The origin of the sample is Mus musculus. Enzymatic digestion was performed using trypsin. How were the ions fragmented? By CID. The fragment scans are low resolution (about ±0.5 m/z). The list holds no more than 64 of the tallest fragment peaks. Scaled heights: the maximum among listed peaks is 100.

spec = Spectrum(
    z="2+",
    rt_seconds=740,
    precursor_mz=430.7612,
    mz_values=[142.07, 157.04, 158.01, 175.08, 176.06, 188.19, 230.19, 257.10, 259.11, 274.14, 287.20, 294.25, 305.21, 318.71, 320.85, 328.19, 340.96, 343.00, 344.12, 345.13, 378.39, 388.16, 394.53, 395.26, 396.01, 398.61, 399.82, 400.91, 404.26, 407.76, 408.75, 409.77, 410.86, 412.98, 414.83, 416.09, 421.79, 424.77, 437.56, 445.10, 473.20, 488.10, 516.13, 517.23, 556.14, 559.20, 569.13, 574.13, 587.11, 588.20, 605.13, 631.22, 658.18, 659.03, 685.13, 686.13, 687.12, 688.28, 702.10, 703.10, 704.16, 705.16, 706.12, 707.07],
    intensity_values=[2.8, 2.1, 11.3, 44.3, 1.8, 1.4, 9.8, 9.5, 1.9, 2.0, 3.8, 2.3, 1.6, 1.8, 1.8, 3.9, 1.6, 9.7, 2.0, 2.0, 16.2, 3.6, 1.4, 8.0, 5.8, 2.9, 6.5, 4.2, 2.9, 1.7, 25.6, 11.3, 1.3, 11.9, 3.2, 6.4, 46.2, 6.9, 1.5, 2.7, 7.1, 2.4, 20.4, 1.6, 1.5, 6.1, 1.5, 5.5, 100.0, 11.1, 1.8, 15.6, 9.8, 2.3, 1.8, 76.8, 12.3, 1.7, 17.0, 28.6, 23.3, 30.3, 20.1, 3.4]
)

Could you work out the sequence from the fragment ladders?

The precursor's neutral mass is 859.508 Da, given m/z 430.7612 and charge 2+.

y series (read from the C-terminus; start 19.018, water plus a proton):
y1 175.08: +156.06 = R
y3 345.13: +170.05 = a gap consistent with A + V, or G + L/I
y4 416.09: +70.96 = A
y5 473.20: +57.11 = G
y6 574.13: +100.93 = T
MH+ exceeds the last y ion by 286.39, corresponding to G with the terminal +229.16

b ladder from the N-terminus, baseline proton = 1.007:
b1 287.20: +286.19 = G with the terminal +229.16
b2 388.16: +100.96 = T
b3 445.10: +56.94 = G
b4 516.13: +71.03 = A
b5 587.11: +70.98 = A
b6 686.13: +99.02 = V
MH+ minus water minus the last b ion: 156.37 = R

Sequence matched: (tmt)-GTGAAVR (theoretical mass 859.508 Da).

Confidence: high, 99%
Labelled peaks: y1 175.08; y3 345.13; y4 416.09; y5 473.20; y6 574.13; b1 287.20; b2 388.16; b3 445.10; b4 516.13; b5 587.11; b6 686.13; y1-H2O 157.04; y1-NH3 158.01; y2-NH3 257.10; y3-NH3 328.19; a5 559.20; precursor-H2O²⁺ 421.79; b4 M+1 517.23; b5 M+1 588.20; b6 M+1 687.12